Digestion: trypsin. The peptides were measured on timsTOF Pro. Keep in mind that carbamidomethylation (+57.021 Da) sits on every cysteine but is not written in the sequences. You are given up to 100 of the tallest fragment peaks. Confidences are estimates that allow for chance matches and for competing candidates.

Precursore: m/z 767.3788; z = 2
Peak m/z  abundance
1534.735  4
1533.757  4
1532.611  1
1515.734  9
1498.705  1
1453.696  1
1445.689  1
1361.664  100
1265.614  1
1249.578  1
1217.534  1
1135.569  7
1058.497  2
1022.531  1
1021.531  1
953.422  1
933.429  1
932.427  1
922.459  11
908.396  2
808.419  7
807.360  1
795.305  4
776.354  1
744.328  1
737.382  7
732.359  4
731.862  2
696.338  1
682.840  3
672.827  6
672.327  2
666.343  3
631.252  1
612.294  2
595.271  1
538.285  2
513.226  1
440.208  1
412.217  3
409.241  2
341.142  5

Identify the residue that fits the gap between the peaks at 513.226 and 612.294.
The interval measures 99.068 and matches valine (V), residue mass 99.068.

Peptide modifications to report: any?
No.

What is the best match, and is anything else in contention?
1. ATPENVNAAQEYVK [very strong]

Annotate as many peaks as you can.
341.142 [internal PEN]; 409.241 [y3]; 513.226 [b5]; 538.285 [y4]; 595.271 [b6-NH3]; 612.294 [b6]; 666.343 [y5]; 672.327 [y12-H2O++]; 672.827 [y12-NH3++]; 731.862 [y13++]; 737.382 [y6]; 808.419 [y7]; 922.459 [y8]; 1021.531 [y9]; 1022.531 [y9 isotope]; 1135.569 [y10]; 1361.664 [y12]; 1445.689 [y13-NH3]; 1533.757 [prec]

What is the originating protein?
Inter-alpha-trypsin inhibitor heavy chain H3 (LOC122138862, A0A9R0A8N9, Cyprinus carpio), residues 348 to 361 (other genes whose proteins hold it: 1).

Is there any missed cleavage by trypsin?
None present.

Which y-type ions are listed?
y3, y4, y5, y6, y7, y8, y9, y10, y12 and y13.

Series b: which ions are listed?
b5 and b6.